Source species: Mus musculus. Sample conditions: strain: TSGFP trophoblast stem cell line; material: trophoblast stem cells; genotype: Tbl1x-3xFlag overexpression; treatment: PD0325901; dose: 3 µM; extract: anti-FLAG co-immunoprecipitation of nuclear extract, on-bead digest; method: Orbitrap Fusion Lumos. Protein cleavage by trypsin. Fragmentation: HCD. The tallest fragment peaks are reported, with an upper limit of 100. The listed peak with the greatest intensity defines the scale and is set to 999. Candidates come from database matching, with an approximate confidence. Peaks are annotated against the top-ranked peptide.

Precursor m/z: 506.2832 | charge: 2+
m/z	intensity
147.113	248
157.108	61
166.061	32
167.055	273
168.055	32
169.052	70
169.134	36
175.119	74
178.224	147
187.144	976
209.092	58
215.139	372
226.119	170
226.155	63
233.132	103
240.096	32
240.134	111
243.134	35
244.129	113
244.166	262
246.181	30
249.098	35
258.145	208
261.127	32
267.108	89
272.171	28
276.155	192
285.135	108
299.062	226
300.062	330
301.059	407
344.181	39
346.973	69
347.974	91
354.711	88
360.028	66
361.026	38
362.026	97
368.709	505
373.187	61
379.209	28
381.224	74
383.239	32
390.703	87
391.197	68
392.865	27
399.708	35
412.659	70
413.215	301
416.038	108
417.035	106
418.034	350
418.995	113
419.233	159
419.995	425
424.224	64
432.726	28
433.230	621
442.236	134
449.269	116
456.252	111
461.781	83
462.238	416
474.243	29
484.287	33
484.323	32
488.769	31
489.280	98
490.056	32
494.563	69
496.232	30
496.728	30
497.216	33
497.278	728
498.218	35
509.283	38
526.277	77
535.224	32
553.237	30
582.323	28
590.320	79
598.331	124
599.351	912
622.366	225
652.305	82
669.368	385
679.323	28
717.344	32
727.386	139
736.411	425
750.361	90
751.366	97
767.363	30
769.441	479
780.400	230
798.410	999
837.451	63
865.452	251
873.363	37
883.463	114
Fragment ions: 599.351 is b5, 497.278 is prec-H2O^2+, 433.230 is b7^2+, 368.709 is b6^2+, 736.411 is b6, 413.215 is y3, 865.452 is b7, 147.113 is y1, 258.145 is y2-H2O, 276.155 is y2, 424.224 is b7-H2O^2+, 837.451 is y7-H2O, 484.323 is b4, 582.323 is b5-NH3
Match: RLTLDHEK (prob. 80%)
Observed mass: 1010.552 Da